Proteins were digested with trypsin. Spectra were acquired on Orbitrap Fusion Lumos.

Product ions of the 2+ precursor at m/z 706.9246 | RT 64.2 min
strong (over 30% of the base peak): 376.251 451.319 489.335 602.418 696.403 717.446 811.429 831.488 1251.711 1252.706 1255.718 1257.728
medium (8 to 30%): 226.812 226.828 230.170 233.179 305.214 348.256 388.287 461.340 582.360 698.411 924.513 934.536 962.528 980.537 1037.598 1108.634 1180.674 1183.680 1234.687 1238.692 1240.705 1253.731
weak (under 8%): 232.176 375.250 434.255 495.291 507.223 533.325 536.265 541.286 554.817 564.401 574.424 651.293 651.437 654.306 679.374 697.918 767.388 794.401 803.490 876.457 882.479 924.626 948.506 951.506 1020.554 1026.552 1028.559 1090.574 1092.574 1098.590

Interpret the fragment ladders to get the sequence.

The 2+ precursor ion, m/z 706.9246, has neutral mass 1411.835 Da.

y ladder as read from the C-terminus, with water plus a proton (19.018) as the base:
y1 451.319: +432.301 = K(+304.21)
y2 582.360: +131.041 = M
y3 696.403: +114.043 = N
y4 811.429: +115.026 = D
y5 924.513: +113.084 = L/I
y6 1037.598: +113.085 = L/I
Interval from the last y ion to the full peptide (MH+): 375.24 = A with the terminal +304.21

b series, reading in from the N-terminus, initial value a proton (1.007):
b1 376.251: +375.244 = A with the terminal +304.21
b2 489.335: +113.084 = L/I
b3 602.418: +113.083 = L/I
b4 717.446: +115.028 = D
b5 831.488: +114.042 = N
b6 962.528: +131.040 = M
Remainder from the last b ion to MH+ minus water: 432.30 = K(+304.21)

Matched peptide: [+304.2071]-ALIDNMK[+304.2071]. Calculated mass: 1411.835 Da. Note that the steps do not separate L from I.

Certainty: 0.99
Fragment matches:
intact tag	305.214
a(1)	348.256
b(1)	376.251
y(1)	451.319
a(2)	461.340
b(2)	489.335
a(3)	574.424
y(2)	582.360
b(3)	602.418
y(3)-NH3	679.374
y(3)	696.403
parent-H2O 2+	697.918
parent-NH3 2+	698.411
b(4)	717.446
y(4)-NH3	794.401
a(5)	803.490
y(4)	811.429
b(5)	831.488
y(5)	924.513
a(6)	934.536
b(6)	962.528
y(6)	1037.598